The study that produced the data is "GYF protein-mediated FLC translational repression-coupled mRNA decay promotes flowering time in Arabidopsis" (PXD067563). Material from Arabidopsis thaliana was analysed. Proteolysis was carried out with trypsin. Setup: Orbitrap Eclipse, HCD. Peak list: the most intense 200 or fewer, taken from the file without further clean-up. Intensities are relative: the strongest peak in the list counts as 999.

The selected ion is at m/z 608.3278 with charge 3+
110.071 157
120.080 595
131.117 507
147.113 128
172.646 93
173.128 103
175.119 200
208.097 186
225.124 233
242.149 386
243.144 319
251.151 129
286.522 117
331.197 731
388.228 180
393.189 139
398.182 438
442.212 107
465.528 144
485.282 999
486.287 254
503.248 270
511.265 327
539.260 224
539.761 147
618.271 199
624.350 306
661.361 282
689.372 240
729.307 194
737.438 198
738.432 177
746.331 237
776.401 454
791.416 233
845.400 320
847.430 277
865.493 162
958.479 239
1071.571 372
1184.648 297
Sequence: LQPYHLIIVQDGDPSK
Match confidence: secure
Mods: none
Elemental formula: C83H131N21O25
Calculated monoisotopic mass: 1821.9625 Da
Mass error: -0.5 ppm
Intensity explained: 54%
Bonds covered: 12 of 15
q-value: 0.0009
Termini: one end was not made by the enzyme
Labelled peaks:
331.197  y(3)
398.182  internal PYH
242.149  b(2)
1071.571  y(10)
511.265  internal PYHL
845.400  y(8)
624.350  internal PYHLI
1184.648  y(11)
661.361  y(12)^2+
503.248  y(5)
689.372  b(12)^2+
958.479  y(9)
746.331  y(7)
225.124  b(2)-NH3
791.416  y(14)^2+
618.271  y(6)
737.438  internal PYHLII
729.307  y(7)-NH3
865.493  b(7)
110.071  imm H
251.151  internal HL
147.113  y(1)